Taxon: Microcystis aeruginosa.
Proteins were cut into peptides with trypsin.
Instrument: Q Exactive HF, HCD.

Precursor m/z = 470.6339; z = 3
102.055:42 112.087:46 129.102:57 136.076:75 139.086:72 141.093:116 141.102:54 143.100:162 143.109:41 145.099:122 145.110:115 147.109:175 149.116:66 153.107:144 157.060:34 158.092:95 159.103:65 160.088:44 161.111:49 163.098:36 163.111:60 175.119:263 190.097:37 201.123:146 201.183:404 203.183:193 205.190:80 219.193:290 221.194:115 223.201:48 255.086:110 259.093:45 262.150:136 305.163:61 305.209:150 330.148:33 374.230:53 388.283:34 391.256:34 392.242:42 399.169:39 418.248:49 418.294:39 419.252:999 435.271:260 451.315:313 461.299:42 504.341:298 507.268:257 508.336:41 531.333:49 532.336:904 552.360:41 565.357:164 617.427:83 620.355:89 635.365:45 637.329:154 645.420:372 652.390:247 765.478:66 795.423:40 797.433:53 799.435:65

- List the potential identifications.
  (+304.21)-NLLISNK(+304.21) (99%)

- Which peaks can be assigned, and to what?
  201.123 is internal IS, 305.209 is cleaved tag, 374.230 is y4-H2O++, 391.256 is a1, 419.252 is b1, 451.315 is y1, 504.341 is a2, 532.336 is b2, 565.357 is y2, 617.427 is a3, 635.365 is y3-NH3, 645.420 is b3, 652.390 is y3, 765.478 is y4

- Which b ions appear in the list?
  b1, b2 and b3.